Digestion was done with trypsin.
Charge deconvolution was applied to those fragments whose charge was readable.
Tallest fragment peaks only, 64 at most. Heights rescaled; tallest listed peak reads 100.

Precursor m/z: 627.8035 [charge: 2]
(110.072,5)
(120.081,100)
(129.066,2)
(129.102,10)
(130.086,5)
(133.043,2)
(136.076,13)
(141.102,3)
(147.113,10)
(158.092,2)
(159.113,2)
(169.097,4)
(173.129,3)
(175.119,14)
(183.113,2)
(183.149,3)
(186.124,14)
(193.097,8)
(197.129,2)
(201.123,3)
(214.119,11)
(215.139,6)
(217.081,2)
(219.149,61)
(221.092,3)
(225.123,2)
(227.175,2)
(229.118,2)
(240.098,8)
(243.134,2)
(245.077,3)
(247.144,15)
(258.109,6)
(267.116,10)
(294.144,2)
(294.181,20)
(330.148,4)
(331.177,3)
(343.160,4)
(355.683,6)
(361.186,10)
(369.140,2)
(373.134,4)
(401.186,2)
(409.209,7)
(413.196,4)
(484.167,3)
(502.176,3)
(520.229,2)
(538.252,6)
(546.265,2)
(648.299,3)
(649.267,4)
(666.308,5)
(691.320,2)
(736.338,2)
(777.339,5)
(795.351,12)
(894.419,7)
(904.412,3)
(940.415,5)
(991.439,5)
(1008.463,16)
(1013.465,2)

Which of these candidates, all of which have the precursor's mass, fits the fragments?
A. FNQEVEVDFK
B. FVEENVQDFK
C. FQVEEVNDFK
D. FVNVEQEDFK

Option D, FVNVEQEDFK. Matched b and y ion counts: 3 for A, 5 for B, 3 for C and 10 for D.

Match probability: 99%
Annotation: imm F = 120.081 | y1-H2O = 129.102 | y1-NH3 = 130.086 | y1 = 147.113 | internal VN-CO = 186.124 | internal VE-CO = 201.123 | internal VN = 214.119 | internal ED-CO = 217.081 | a2 = 219.149 | internal VE = 229.118 | internal EQ-H2O = 240.098 | internal ED = 245.077 | b2 = 247.144 | internal EQ = 258.109 | y2 = 294.181 | internal NVE = 343.160 | b3 = 361.186 | internal QED = 373.134 | y3 = 409.209 | internal EQED = 502.176 | y4 = 538.252 | y5-H2O = 648.299 | y5 = 666.308 | y6-H2O = 777.339 | y6 = 795.351 | y7 = 894.419 | y8-NH3 = 991.439 | y8 = 1008.463